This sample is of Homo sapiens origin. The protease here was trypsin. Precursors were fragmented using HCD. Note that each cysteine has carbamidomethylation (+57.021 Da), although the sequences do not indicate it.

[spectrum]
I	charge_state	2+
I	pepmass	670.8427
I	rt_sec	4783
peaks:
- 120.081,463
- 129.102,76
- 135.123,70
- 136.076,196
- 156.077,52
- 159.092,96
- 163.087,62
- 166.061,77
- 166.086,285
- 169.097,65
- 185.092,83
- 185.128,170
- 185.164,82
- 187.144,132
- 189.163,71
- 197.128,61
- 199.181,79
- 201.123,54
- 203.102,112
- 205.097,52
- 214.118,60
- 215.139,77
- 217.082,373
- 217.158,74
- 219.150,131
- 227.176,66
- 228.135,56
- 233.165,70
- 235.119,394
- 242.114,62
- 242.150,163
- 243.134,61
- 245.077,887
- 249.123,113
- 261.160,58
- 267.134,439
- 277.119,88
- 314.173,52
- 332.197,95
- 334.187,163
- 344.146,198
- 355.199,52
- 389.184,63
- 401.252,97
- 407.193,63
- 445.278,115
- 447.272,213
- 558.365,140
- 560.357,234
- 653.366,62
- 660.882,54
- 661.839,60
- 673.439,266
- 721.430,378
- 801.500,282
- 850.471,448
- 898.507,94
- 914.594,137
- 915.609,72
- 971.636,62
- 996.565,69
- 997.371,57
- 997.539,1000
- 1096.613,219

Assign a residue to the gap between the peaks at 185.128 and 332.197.
gap=147.069; residue=phenylalanine (F); residue mass=147.068

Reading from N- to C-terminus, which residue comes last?
Arginine, written R.

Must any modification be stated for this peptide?
Yes, the peptide is modified: a heavy SILAC label on R10.

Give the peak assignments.
997.539: y7 | 245.077: b2 | 120.081: imm(F) | 850.471: y6 | 721.430: y5 | 217.082: a2 | 1096.613: y8 | 344.146: b3 | 136.076: imm(Y) | 185.128: y1 | 558.365: y4 | 445.278: y3 | 249.123: int FE-CO | 332.197: y2 | 277.119: int FE | 199.181: int II-CO | 233.165: int IF-CO | 227.176: int II | 661.839: precursor-H2O++ | 261.160: int IF

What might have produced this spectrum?
DEVFEYIIFR(+10) [almost certain]

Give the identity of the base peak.
The ion at m/z 997.539 is y7, corresponding to the last 7 residues (FEYIIFR), charge 1+.

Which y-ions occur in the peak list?
y1, y2, y3, y4, y5, y6, y7 and y8.